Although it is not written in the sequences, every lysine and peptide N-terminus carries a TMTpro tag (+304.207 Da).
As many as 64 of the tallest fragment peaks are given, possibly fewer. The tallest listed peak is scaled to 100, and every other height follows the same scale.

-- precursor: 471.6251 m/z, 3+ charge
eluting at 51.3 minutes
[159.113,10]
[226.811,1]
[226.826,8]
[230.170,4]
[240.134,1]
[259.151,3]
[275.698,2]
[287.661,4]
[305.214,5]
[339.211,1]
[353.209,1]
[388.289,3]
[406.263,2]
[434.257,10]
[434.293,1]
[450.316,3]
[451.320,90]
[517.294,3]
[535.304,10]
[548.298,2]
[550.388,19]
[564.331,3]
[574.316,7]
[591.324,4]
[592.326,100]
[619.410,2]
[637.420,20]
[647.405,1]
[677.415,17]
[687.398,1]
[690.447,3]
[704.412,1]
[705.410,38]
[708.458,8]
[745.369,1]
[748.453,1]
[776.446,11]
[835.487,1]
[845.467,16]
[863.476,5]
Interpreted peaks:
y1 +K: 451.320
y2 +V: 550.388
y2 2+: 275.698
y3 +S: 637.420
y4 +A: 708.458
b1 +E: 434.257
b2 +T: 535.304
b3 +G: 592.326
b4 +I: 705.410
b5 +A: 776.446
b6 +S: 863.476
y1-NH3: 434.293
y3-H2O: 619.410
y4-H2O: 690.447
b2-H2O: 517.294
b3-H2O: 574.316
b4-H2O: 687.398
b6-H2O: 845.467
a1: 406.263
a3: 564.331
a4: 677.415
a5: 748.453
a6: 835.487
intact tag: 305.214
Proposed peptide: ETGIASVK
Confidence: 99%
Formula: C50[13C]14H111N11[15N]4O19
Calculated monoisotopic mass: 1411.8532 Da
Precursor mass error: +0.2 ppm
Matched intensity: 88%
Bonds covered: 7 of 7
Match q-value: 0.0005
Neutral mass: 1411.853 Da
Order not fixed by the main ion series: none

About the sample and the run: Protease for the digest: trypsin. Spectra from Orbitrap Fusion Lumos.